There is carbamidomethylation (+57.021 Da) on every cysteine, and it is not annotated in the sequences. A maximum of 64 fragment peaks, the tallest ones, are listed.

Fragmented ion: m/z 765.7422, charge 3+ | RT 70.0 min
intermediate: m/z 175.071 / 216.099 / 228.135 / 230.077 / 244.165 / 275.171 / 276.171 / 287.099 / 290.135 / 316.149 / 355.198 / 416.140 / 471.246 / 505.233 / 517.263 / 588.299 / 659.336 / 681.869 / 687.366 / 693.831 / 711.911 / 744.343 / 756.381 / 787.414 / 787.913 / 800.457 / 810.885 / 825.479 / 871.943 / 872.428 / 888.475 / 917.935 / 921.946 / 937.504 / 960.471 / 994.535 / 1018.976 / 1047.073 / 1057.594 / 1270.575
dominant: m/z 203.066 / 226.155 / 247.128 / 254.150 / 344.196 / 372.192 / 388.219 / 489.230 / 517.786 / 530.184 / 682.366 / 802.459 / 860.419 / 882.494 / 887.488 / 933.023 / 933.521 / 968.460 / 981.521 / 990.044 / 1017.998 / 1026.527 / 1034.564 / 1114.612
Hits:
- SDLNTNNLLFKPPVESHIQK as its M+1 isotope	85%
- something unlisted	15%
Modifications: none
Formula: C102H164N28O32
Monoisotopic mass: 2293.2066 Da
Share of listed intensity explained: 34%
Cleavages seen: 9 of 19
Species: Homo sapiens
Order taken from the database: S1-D2, N7-L8, L9-K11, P13-I18, Q19-K20
Assigned peaks: 175.071 [a2], 203.066 [b2], 275.171 [y2], 316.149 [b3], 517.786 [y9^2], 711.911 [y12^2], 825.479 [y14^2], 872.428 [b8], 882.494 [y15^2], 933.023 [y16^2], 933.521 [y16^2 13C], 937.504 [y8], 968.460 [b9-NH3], 981.521 [y17-NH3^2], 990.044 [y17^2], 1034.564 [y9]

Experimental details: Taxonomy: Homo sapiens. Sample details: strain: U2OS; extract: His10-SUMO-2 conjugate purification (denaturing). The digest was prepared with trypsin. Spectra were acquired by HCD fragmentation.